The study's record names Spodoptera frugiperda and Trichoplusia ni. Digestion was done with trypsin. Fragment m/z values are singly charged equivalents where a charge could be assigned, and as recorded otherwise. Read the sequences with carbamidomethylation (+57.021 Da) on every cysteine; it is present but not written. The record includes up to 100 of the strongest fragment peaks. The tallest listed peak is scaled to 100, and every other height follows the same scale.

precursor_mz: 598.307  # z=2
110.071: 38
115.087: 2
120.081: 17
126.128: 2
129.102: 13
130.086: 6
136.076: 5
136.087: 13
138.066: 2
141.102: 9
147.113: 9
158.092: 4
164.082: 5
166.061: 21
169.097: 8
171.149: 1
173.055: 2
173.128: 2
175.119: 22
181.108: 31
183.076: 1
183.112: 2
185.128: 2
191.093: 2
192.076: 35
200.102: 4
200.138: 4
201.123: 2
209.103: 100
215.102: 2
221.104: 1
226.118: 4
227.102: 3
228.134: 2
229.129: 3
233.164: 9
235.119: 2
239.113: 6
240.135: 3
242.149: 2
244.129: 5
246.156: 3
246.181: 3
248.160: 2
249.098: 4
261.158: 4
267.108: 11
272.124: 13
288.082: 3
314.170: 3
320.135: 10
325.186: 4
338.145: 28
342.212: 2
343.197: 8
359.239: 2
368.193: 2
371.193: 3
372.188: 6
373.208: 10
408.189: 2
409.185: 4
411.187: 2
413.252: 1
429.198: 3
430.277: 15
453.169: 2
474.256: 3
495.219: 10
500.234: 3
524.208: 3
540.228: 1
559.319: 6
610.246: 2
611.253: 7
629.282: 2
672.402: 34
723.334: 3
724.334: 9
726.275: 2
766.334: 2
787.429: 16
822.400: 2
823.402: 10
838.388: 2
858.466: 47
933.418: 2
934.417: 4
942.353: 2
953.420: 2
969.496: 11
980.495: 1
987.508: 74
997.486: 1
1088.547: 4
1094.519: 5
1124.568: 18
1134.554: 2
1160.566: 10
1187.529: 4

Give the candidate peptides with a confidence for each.
AHEADLEALAR - near certain, 99%

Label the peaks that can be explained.
mz,ion
110.071,immonium H
158.092,y1-NH3
175.119,y1
181.108,a2
185.128,internal AL
191.093,b2-H2O
209.103,b2
229.129,y2-NH3
239.113,internal HE-CO
246.156,y2
249.098,internal HE-H2O
267.108,internal HE
314.170,internal LEA
320.135,b3-H2O
338.145,b3
342.212,y3-NH3
359.239,y3
409.185,b4
413.252,y4-NH3
429.198,internal EADL
430.277,y4
453.169,internal HEAD
524.208,b5
559.319,y5
672.402,y6
766.334,b7
787.429,y7
858.466,y8
969.496,y9-H2O
987.508,y9
1124.568,y10

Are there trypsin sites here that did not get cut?
Zero.